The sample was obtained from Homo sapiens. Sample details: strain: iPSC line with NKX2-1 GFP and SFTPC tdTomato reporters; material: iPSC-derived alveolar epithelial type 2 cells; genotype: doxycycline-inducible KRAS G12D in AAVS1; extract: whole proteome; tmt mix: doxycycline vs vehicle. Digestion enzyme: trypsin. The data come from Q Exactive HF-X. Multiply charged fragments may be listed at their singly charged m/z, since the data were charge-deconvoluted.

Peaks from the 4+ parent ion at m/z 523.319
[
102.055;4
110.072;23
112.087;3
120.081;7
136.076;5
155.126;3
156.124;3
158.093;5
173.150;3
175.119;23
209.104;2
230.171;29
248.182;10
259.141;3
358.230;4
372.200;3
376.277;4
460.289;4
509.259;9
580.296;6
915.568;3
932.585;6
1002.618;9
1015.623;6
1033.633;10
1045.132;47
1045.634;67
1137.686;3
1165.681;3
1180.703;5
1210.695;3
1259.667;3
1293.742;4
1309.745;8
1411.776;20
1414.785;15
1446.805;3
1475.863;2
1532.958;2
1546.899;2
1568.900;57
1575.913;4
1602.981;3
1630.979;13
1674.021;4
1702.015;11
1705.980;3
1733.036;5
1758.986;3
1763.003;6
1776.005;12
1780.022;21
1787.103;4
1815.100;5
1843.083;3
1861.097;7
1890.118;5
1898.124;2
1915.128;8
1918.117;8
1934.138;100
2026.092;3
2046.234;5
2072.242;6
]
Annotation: 175.12 -> y1 +R; 460.29 -> y4 +ALT; 1532.96 -> y9; 1733.04 -> y11 +AE; 358.23 -> b1 +(tmt)-Q; 915.57 -> b4 +AEK(tmt); 1630.98 -> b8; 1702.02 -> b9 +A; 1815.10 -> b10 +L; 158.09 -> y1-NH3; 259.14 -> y2-NH3; 1898.12 -> b11-H2O; 1602.98 -> a8; 1674.02 -> a9; 1787.10 -> a10; 1045.63 -> precursor^2; 102.06 -> imm E; 112.09 -> imm R-NH3; 230.17 -> intact tag
Candidates, best first:
1. (tmt)-QAEK(tmt)QTK(tmt)EALTR | 90%
Modifications: a TMT 6/10/11-plex tag on the N-terminus, a TMT 6/10/11-plex tag on K4 and a TMT 6/10/11-plex tag on K7 | Intensity explained: 29% | Backbone bonds with an ion: 7 of 11 | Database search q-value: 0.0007 | Source protein: ATP-binding cassette sub-family F member 1 (ABCF1, Q8NE71) | Measured neutral mass: 2089.247 Da | Residues the ladder does not order: A2-E3, Q5-E8